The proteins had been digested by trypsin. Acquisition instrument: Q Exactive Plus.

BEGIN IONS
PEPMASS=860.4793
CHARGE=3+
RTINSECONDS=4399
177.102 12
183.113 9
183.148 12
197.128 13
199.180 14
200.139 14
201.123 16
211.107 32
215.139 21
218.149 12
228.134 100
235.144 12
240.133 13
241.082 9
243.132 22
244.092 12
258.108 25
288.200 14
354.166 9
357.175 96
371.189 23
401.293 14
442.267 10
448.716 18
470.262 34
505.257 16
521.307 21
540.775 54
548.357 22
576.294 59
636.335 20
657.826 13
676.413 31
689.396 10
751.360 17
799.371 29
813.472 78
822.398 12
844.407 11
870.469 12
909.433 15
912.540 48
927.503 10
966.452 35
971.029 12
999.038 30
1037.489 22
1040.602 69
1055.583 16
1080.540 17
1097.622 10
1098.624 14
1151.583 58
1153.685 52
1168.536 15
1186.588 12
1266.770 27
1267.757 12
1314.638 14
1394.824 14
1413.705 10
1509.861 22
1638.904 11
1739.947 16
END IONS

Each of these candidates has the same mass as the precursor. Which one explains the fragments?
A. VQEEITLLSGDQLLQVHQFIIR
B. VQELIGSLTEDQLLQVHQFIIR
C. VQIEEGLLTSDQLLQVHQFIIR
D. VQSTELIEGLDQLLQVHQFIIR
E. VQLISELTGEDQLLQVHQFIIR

B. Matched b and y fragment ions: 13 for A, 19 for B, 14 for C, 12 for D and 13 for E.

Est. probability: 0.99
Fragment matches:
228.134 b2
357.175 b3
813.472 y6
1040.602 y8
1153.685 y9
912.540 y7
470.262 b4
211.107 b2-NH3
676.413 y5
999.038 y17++
1266.770 y10
258.108 int(QE)
371.189 int(QEL)
243.132 int(EL)
1509.861 y12
548.357 y4
215.139 int(LT)
1739.947 y14
201.123 int(SL)
1055.583 y18++
288.200 y2
401.293 y3
200.139 a2
1394.824 y11
197.128 int(LT-H2O)
244.092 int(DQ)
870.469 y14++
1638.904 y13
689.396 y11-NH3++
442.267 a4
183.113 int(SL-H2O)